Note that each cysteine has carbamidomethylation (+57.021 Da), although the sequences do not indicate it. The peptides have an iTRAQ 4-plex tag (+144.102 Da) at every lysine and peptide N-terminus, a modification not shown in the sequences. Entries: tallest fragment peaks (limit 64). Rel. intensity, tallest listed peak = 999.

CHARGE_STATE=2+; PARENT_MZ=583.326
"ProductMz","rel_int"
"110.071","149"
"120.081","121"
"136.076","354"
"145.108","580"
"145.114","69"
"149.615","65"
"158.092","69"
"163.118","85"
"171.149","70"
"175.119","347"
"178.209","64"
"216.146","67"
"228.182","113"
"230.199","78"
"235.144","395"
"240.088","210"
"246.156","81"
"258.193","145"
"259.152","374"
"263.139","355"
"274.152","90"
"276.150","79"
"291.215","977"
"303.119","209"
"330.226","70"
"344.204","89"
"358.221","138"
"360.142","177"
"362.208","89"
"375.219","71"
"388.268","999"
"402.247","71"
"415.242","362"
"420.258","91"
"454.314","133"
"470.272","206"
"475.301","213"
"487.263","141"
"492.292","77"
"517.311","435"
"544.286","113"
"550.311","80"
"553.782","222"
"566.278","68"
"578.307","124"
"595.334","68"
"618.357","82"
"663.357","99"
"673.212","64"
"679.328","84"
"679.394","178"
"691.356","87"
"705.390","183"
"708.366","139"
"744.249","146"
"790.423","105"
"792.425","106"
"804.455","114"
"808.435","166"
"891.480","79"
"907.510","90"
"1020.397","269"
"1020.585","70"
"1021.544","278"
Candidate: NVEGFSPK
Reliability: 99%
Modified residues: only the fixed ones
Calculated mass: 1164.6383 Da
Share of listed intensity explained: 39%
Bonds covered: 7 of 7
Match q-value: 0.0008
Source protein: CCA tRNA nucleotidyltransferase 1, mitochondrial (Trnt1, Q8K1J6)
Location: 284-291
Order not fixed by the main ion series: none
Annotated peaks:
- imm F, 120.081
- cleaved tag, 145.108
- b1, 259.152
- y1, 291.215
- a2, 330.226
- b2, 358.221
- y2, 388.268
- y3, 475.301
- b3, 487.263
- b4, 544.286
- a5, 663.357
- y5, 679.394
- b5, 691.356
- y6-H2O, 790.423
- y6, 808.435
- y7, 907.510

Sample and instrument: In terms of species, the sample is from Mus musculus. Recorded for this sample: material: sperm; itraq mix: Cmtm4 knockout and wild type. The protease used was trypsin. The data come from Q Exactive.